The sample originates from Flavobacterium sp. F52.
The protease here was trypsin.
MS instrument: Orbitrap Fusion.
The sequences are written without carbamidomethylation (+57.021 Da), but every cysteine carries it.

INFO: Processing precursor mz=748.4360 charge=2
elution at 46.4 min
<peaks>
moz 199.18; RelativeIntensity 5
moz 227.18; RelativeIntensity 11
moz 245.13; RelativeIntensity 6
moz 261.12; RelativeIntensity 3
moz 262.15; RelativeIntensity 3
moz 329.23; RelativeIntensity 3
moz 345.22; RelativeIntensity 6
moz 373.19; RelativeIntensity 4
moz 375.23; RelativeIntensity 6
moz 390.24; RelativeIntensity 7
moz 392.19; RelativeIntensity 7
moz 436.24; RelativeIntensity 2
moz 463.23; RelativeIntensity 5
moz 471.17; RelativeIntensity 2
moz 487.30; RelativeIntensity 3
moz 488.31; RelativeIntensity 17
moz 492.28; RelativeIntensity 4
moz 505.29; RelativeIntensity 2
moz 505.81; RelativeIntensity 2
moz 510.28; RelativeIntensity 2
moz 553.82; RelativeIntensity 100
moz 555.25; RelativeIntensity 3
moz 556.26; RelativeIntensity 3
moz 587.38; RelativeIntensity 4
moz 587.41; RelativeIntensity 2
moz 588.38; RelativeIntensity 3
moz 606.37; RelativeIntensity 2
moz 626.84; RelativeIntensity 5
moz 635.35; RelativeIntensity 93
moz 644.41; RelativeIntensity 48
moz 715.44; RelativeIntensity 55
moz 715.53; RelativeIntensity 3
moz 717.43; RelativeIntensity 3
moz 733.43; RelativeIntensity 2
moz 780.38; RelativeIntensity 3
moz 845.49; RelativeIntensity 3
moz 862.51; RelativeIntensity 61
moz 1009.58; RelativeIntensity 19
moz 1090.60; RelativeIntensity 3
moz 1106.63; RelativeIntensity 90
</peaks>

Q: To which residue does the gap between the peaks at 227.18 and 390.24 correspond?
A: Gap 163.06: tyrosine (Y), residue mass 163.06.

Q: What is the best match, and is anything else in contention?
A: LLYPFFAGVLLSR (0.99)

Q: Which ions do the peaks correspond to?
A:
553.82 → y10^2
635.35 → y11^2
1106.63 → y10
862.51 → y8
715.44 → y7
644.41 → y6
1009.58 → y9
488.31 → y4
227.18 → b2
390.24 → b3
392.19 → int PFF
245.13 → int PF
375.23 → y3
626.84 → y11-NH3^2
463.23 → int PFFA
199.18 → a2
587.38 → y5
261.12 → int YP
262.15 → y2
845.49 → y8-NH3
505.29 → y9^2

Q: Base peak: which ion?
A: The peak at m/z 553.82 belongs to y10^2, i.e. the last 10 residues (PFFAGVLLSR), charge 2+.

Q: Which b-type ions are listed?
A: b2 and b3.